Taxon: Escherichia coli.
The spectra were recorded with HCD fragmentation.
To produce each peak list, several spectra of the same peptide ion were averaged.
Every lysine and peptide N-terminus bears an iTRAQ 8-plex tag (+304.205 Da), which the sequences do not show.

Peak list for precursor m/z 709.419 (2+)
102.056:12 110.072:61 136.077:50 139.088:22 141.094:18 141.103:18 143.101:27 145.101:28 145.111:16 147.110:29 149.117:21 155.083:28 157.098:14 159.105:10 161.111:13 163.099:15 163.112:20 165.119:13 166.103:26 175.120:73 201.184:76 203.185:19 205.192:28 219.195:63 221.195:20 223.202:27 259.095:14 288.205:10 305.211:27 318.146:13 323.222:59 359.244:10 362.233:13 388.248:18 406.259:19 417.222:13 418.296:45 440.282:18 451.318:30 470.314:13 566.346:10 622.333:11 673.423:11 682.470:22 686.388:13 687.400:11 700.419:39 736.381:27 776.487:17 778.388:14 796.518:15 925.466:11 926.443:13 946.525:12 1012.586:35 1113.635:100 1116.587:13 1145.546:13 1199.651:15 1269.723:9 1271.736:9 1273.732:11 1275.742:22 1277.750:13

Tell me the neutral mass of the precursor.
Evaluating 2 × (m/z − 1.00728) gives 1416.823 Da.

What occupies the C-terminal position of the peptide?
R, arginine.

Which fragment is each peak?
102.056 (immonium E), 175.120 (y1), 288.205 (y2), 305.211 (cleaved tag), 359.244 (y3), 406.259 (b1), 622.333 (b3), 682.470 (y6), 700.419 (precursor-H2O²⁺), 736.381 (b4), 796.518 (y7), 946.525 (b6), 1012.586 (y9), 1113.635 (b8-NH3)

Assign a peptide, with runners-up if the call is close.
TSENPLLALR (confidence 99%)

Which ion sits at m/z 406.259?
Ion: b1. m/z: 406.259. Corresponds to the first residue (T), charge 1+.